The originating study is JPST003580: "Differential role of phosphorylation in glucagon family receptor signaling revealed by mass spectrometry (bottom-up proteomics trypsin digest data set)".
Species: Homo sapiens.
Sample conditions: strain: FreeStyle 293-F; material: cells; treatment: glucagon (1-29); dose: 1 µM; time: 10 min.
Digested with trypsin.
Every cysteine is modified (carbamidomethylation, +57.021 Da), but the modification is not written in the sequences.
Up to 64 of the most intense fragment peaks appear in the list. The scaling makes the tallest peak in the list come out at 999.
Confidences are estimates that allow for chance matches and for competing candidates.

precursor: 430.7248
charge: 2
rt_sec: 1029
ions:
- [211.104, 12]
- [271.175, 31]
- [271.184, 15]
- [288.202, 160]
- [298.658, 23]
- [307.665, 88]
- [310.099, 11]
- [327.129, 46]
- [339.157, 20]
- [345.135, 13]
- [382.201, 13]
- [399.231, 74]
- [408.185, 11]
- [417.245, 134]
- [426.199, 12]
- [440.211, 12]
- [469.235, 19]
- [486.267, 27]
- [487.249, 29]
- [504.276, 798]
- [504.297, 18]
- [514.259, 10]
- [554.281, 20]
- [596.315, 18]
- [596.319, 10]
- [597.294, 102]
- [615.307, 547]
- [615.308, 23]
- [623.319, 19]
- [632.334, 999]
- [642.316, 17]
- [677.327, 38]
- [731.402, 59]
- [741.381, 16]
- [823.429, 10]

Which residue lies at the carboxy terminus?
Residue: arginine (R).

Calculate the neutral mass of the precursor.
Neutral mass: 859.435 Da; formula: (m/z − 1.00728) × 2.

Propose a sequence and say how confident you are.
EVQSELR
Probability: 99%

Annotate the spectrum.
288.202: y2
417.245: y3
504.276: y4
632.334: y5
731.402: y6
271.175: y2-NH3
399.231: y3-H2O
486.267: y4-H2O
487.249: y4-NH3
615.308: y5-NH3
307.665: y5-H2O²⁺
211.104: b2-H2O
426.199: b4-H2O

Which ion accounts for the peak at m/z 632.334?
The peak at m/z 632.334 belongs to y5, i.e. the last 5 residues (QSELR), charge 1+.

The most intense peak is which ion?
Ion: y5. m/z: 632.334. Corresponds to the last 5 residues (QSELR), charge 1+.